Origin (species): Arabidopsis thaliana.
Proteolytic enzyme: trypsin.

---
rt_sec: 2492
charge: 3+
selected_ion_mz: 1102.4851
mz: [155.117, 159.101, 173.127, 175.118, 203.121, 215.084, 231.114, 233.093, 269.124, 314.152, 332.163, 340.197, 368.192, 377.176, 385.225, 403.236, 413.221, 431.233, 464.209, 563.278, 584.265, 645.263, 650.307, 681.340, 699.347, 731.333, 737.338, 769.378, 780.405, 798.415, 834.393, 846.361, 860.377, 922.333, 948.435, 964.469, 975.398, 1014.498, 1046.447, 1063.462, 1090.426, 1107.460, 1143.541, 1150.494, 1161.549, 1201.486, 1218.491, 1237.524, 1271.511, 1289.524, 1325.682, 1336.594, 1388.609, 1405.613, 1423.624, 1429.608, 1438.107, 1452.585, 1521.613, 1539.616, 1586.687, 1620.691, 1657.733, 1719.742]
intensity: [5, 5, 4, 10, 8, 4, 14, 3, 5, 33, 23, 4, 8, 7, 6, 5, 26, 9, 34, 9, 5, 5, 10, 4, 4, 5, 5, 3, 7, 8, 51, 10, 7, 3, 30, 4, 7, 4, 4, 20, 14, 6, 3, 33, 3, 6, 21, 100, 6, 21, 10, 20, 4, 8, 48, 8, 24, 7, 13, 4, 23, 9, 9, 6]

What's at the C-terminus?
Arginine, R.

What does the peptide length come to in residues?
Length: 31 residues.

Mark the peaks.
1237.524 is y12, 834.393 is y8, 1423.624 is y14, 464.209 is y4, 1150.494 is y11, 314.152 is b3-H2O, 948.435 is y9, 413.221 is b4-H2O, 1438.107 is y27²⁺, 1586.687 is y15, 332.163 is b3, 1063.462 is y10, 1336.594 is y13, 231.114 is b2, 175.118 is y1, 650.307 is y6, 563.278 is y5, 1657.733 is y16, 431.233 is b4, 368.192 is internal VPGN, 1405.613 is b13, 203.121 is a2, 798.415 is b8, 377.176 is y3, 780.405 is b8-H2O, 1719.742 is b16, 737.338 is y7, 403.236 is a4, 269.124 is internal PGN, 584.265 is internal PGNVSE, 1388.609 is b13-NH3, 681.340 is b7-H2O, 699.347 is b7, 1014.498 is b10, 215.084 is internal MT-H2O, 233.093 is internal MT, 1161.549 is b11, 1143.541 is b11-H2O

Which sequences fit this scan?
VMTVPGNVSEFDEDQAYSVSSDNPSSVSSDR
Confidence: 99%

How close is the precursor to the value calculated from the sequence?
Theory gives m/z 1102.4844; the error is then +0.6 ppm.

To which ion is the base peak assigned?
The peak at m/z 1237.524 belongs to y12, i.e. the last 12 residues (SSDNPSSVSSDR), charge 1+.

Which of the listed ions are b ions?
b2, b3, b4, b7, b8, b10, b11, b13 and b16.

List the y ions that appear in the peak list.
y1, y3, y4, y5, y6, y7, y8, y9, y10, y11, y12, y13, y14, y15, y16 and y27.